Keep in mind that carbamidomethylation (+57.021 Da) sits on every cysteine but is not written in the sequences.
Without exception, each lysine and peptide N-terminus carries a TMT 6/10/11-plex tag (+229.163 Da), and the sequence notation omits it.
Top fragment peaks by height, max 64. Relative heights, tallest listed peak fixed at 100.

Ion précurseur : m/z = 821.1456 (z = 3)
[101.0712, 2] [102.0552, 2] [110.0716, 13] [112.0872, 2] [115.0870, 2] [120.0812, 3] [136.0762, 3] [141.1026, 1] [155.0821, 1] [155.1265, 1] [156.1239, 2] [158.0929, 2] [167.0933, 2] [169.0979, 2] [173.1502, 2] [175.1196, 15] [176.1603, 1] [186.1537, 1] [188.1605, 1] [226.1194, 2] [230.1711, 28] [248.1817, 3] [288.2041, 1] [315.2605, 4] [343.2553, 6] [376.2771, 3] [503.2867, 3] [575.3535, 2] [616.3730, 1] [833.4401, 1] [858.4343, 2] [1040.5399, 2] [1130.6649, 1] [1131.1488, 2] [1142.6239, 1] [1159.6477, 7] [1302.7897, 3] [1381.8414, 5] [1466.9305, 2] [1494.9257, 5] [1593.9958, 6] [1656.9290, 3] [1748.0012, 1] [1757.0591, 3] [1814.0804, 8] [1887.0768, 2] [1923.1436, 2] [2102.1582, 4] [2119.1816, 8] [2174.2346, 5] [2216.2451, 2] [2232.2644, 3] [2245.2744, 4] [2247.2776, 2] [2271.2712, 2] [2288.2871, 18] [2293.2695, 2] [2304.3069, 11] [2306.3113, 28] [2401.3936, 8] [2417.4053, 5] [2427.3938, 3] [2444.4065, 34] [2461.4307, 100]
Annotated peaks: 175.1196 = y1; 288.2041 = y2; 575.3535 = y5; 833.4401 = y7; 1159.6477 = y10; 2119.1816 = y16; 343.2553 = b1; 503.2867 = b2; 616.3730 = b3; 1302.7897 = b7; 1887.0768 = b12; 2174.2346 = b15; 158.0929 = y1-NH3; 1142.6239 = y10-NH3; 2102.1582 = y16-NH3; 315.2605 = a1; 2461.4307 = precursor; 102.0552 = imm. E; 112.0872 = imm. R-NH3; 230.1711 = tag ion
ID: ICIVTKEGIREETVSLR (confidence 0.99)
Modified residues: only the fixed ones; Calculated mass: 2460.4140 Da; Precursor mass error: +0.4 ppm; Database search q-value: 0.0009; Taxon: Homo sapiens; Stretches of unproven order: V4-E7, G8-R10, T13-S15

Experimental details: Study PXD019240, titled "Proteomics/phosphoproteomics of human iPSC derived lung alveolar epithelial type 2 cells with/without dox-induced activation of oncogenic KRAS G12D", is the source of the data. Sampled organism(s): Homo sapiens. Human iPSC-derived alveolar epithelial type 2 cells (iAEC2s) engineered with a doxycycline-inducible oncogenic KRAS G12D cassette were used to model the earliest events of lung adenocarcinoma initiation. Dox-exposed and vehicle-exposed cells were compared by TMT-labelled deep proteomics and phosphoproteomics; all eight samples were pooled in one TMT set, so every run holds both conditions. Sample details: strain: iPSC line with NKX2-1 GFP and SFTPC tdTomato reporters; material: iPSC-derived alveolar epithelial type 2 cells; genotype: doxycycline-inducible KRAS G12D in AAVS1; extract: whole proteome; tmt mix: doxycycline vs vehicle. Digestion was done with trypsin. The instrument used was Q Exactive HF-X. Peaks come from MaxQuant's processed lists, in which most multiply charged fragments are given as 1+.